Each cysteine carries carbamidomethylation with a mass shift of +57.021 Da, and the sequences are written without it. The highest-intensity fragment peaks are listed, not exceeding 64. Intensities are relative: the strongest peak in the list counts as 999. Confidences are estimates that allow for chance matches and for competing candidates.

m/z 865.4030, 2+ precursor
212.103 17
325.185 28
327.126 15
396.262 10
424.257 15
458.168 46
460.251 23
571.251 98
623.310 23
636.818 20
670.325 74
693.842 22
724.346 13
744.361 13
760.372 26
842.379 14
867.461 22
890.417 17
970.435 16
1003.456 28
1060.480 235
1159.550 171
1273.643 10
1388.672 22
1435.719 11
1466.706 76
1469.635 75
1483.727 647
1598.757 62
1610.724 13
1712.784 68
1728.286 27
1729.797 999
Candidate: MDPNIVGNEHYDVAR - 0.99
Mods: none | Formula: C73H112N22O25S | Calculated monoisotopic mass: 1728.7890 Da | Precursor mass error: +1.4 ppm | Intensity explained: 89% | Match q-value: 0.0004 | Species: Mus musculus | Order not shown by the fragments: N8-E9, D12-R15
Ion assignments: PN internal (212.103); PNI internal (325.185); PNIV internal (424.257); b4 (458.168); y4 (460.251); b5 (571.251); y5 (623.310); y11(2+) (636.818); b6 (670.325); y12(2+) (693.842); y6 (760.372); b9 (970.435); y8 (1003.456); y9 (1060.480); y10 (1159.550); y13-17 (1466.706); y13 (1483.727); y14 (1598.757); prec (1729.797)

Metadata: The specimen is from Mus musculus. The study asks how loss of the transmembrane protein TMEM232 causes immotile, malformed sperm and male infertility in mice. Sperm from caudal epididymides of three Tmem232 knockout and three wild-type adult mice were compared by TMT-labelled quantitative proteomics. Sample conditions: material: sperm from caudal epididymis; time: 8 weeks old; multiplexed genotypes: Tmem232 knockout and wild type. Cleavage enzyme: trypsin. The mass spectrometer was timsTOF Pro. The peak lists were processed by MaxQuant, which moves fragments of known charge to their 1+ m/z.